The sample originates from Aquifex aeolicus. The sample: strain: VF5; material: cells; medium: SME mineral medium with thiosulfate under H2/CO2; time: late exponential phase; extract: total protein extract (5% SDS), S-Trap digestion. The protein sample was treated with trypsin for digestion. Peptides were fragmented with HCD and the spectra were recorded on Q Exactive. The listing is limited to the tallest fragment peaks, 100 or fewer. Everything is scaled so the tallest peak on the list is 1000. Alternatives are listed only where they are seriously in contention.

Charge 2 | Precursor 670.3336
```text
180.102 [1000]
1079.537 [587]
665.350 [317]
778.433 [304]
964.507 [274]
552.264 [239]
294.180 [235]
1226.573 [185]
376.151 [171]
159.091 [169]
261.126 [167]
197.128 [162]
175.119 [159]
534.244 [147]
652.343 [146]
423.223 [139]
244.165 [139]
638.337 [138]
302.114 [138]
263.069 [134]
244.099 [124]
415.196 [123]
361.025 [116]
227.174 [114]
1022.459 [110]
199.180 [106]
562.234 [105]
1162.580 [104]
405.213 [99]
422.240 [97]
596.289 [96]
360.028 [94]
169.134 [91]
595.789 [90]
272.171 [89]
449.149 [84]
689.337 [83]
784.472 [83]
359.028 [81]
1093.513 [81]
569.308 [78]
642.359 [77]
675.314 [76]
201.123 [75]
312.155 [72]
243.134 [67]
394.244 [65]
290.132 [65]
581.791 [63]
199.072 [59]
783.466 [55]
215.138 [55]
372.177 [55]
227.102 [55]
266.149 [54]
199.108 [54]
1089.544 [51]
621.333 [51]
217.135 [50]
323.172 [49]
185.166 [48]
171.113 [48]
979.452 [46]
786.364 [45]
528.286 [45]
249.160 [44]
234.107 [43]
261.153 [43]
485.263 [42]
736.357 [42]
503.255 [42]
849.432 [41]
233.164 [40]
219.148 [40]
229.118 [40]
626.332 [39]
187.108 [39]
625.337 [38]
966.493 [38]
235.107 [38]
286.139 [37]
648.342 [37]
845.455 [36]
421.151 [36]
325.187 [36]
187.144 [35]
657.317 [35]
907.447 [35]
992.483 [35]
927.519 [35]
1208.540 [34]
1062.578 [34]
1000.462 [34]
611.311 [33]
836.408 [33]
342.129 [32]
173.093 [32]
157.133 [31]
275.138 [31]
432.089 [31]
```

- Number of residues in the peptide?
  It has 10 residues.

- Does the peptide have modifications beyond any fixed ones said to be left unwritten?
  Yes, list oxidation on M2.

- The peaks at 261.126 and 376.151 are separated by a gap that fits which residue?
  Subtraction gives 115.025, which matches the residue mass of aspartate (D) (115.027).

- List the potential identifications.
  IM(+15.99)DWLIEEFK
Confidence: 99%

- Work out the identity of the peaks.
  [(159.091, "Imm-W"), (197.128, "b2-CH4SO"), (261.126, "b2"), (294.180, "y2"), (312.155, "b3-CH4SO"), (372.177, "int(IEE)"), (376.151, "b3"), (405.213, "y3-H2O"), (415.196, "int(DWL)"), (423.223, "y3"), (449.149, "int(M(+15.99)DW)"), (485.263, "int(LIEE)"), (552.264, "y4"), (562.234, "b4"), (638.337, "parent-CH4SO²⁺"), (665.350, "y5"), (675.314, "b5"), (778.433, "y6"), (964.507, "y7"), (1079.537, "y8"), (1162.580, "y9-CH4SO"), (1226.573, "y9")]

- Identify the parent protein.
  Chaperone protein DnaK (dnaK, O67118), residues 235 to 244.

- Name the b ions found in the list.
  b2, b3, b4 and b5.

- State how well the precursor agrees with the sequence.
  Theory gives m/z 670.3338; the error is then -0.2 ppm.

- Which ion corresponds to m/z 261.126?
  The identity of the m/z 261.126 peak is b2: the first 2 residues (IM), charge 1+.